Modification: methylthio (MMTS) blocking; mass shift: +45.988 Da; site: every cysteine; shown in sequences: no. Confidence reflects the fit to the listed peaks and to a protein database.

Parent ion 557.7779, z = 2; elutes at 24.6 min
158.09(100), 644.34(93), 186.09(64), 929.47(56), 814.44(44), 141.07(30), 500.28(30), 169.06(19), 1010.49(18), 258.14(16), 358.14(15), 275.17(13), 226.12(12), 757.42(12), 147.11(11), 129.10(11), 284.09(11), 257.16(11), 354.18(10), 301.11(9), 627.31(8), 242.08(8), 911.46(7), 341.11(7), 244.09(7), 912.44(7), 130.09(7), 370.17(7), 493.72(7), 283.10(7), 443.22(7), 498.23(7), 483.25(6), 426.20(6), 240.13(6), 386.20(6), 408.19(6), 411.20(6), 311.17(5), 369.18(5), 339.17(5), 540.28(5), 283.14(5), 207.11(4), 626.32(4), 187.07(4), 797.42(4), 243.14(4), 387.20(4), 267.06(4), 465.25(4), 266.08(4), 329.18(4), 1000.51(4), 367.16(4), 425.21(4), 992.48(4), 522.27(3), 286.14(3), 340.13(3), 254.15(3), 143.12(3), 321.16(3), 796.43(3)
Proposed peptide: NADGLSGPQQK
Certainty: secure
Calculated mass: 1113.5415 Da; Share of listed intensity explained: 80%; Organism: Marchantia polymorpha; Order not shown by the fragments: S6-G7, P8-Q9
Fragment assignments: 158.09: a2; 644.34: y6; 186.09: b2; 929.47: y9; 814.44: y8; 500.28: y4; 169.06: b2-NH3; 258.14: y2-NH3; 358.14: b4; 275.17: y2; 226.12: int PQ; 757.42: y7; 147.11: y1; 129.10: y1-H2O; 284.09: b3-NH3; 257.16: y2-H2O; 354.18: int PQQ; 301.11: b3; 627.31: y6-NH3; 911.46: y9-H2O; 341.11: b4-NH3; 244.09: int ADG; 912.44: y9-NH3; 130.09: y1-NH3; 370.17: int SGPQ; 283.10: b3-H2O; 483.25: y4-NH3; 386.20: y3-NH3; 411.20: int GPQQ; 540.28: y5-NH3; 283.14: int GPQ; 626.32: y6-H2O; 187.07: int AD; 797.42: y8-NH3; 1000.51: y10; 286.14: int DGL; 340.13: b4-H2O; 796.43: y8-H2O

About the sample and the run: Sample species: Marchantia polymorpha. The digest was prepared with trypsin. Acquired on Orbitrap Exploris 480 with HCD.